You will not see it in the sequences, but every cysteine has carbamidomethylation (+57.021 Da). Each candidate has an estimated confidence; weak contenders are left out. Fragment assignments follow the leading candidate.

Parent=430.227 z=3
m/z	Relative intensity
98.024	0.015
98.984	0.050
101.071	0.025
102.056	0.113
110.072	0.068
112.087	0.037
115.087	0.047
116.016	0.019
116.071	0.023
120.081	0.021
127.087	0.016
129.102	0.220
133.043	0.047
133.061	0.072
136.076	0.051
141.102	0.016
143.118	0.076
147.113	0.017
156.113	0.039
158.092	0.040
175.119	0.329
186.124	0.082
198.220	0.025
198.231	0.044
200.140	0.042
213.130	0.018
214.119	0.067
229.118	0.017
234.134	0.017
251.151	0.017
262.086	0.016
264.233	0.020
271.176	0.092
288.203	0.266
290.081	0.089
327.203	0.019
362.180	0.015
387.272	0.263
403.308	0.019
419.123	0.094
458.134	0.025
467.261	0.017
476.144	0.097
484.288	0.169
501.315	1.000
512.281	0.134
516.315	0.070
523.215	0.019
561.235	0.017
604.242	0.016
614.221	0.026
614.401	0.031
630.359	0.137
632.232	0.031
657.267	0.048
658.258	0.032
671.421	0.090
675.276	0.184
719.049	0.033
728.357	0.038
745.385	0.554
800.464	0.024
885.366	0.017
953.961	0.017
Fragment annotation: {"175.12": "y1 +R", "288.20": "y2 +L", "387.27": "y3 +V", "501.32": "y4 +N", "614.40": "y5 +I", "671.42": "y6 +G", "800.46": "y7 +E", "200.14": "b2 +AK", "675.28": "b6", "158.09": "y1-NH3", "271.18": "y2-NH3", "484.29": "y4-NH3", "657.27": "b6-H2O", "186.12": "int NV-CO", "214.12": "int NV", "262.09": "int CE-CO", "290.08": "int CE", "327.20": "int INV", "419.12": "int CEE", "476.14": "int CEEG", "102.06": "imm E", "112.09": "imm R-NH3", "133.04": "imm C(cam)"}
Peptide call: AKCEEGINVLR [high]
Modifications: only the fixed ones
Formula: C53H93N17O18S
Theoretical neutral mass: 1287.6605 Da
Explained intensity: 60%
Cleavages seen: 8 of 10
Protein match: Polyadenylate-binding protein (G4VQ61)
Location: 679-689
Protein's organism: Schistosoma mansoni

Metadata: Organism of origin: Schistosoma mansoni. Sample conditions: material: esophageal fragment; time: adult, 45 days after mouse infection. Protease: trypsin.